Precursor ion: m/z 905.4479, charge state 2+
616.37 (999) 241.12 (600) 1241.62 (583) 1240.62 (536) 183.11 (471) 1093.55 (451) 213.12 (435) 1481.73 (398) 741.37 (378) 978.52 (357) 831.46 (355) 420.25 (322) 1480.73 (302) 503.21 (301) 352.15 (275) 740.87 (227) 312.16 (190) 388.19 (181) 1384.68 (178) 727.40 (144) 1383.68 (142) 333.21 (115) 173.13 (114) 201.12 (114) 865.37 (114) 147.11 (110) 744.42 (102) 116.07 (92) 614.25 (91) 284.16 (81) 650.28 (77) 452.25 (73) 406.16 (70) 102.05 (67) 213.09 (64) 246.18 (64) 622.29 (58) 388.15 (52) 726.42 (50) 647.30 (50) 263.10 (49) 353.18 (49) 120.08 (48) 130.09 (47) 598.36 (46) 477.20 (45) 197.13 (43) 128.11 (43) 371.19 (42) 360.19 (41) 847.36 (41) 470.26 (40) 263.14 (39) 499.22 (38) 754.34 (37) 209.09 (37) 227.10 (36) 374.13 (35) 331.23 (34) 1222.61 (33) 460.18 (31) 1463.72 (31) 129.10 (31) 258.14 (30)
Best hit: VTEPE[+14.0157]FDFSQPVSSVK
Confidence in the match: probable
Other contenders: none found
Modified residues: methylation on E5 | Formula: C82H124N18O28 | Matched intensity: 87% | Cleavages seen: 13 of 15 | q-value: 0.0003 | Measured neutral mass: 1808.881 Da | Order not fixed by the main ion series: V1-T2, P11-V12
Fragment annotation: 147.11 [y1 +K] | 246.18 [y2 +V] | 333.21 [y3 +S] | 420.25 [y4 +S] | 616.37 [y6 +PV] | 744.42 [y7 +Q] | 831.46 [y8 +S] | 978.52 [y9 +F] | 1093.55 [y10 +D] | 1240.62 [y11 +F] | 1383.68 [y12 +E[+14.0157]] | 1480.73 [y13 +P] | 740.87 [y13 2+] | 201.12 [b2 +VT] | 129.10 [y1-H2O] | 130.09 [y1-NH3] | 598.36 [y6-H2O] | 726.42 [y7-H2O] | 727.40 [y7-NH3] | 1222.61 [y11-H2O] | 183.11 [b2-H2O] | 312.16 [b3-H2O] | 173.13 [a2] | 197.13 [internal PV] | 209.09 [internal EP-H2O] | 213.12 [internal PE[+14.0157]-CO] | 227.10 [internal EP] | 241.12 [internal PE[+14.0157]] | 263.10 [internal FD] | 284.16 [internal PVS] | 371.19 [internal PVSS] | 388.15 [internal E[+14.0157]FD-H2O] | 388.19 [internal PE[+14.0157]F] | 406.16 [internal E[+14.0157]FD] | 470.26 [internal PVSSV] | 503.21 [internal PE[+14.0157]FD] | 650.28 [internal PE[+14.0157]FDF] | 102.05 [imm. E] | 120.08 [imm. F] | 741.37 [y13 2+ iso1] | 1241.62 [y11 iso1] | 1384.68 [y12 iso1] | 1481.73 [y13 iso1]

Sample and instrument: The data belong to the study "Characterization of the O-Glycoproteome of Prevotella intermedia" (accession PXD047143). Source species: Prevotella intermedia ATCC 25611 = DSM 20706. Recorded for this sample: strain: ATCC 25611. Peptides were generated by digestion with trypsin. Acquisition instrument: Orbitrap Fusion Lumos.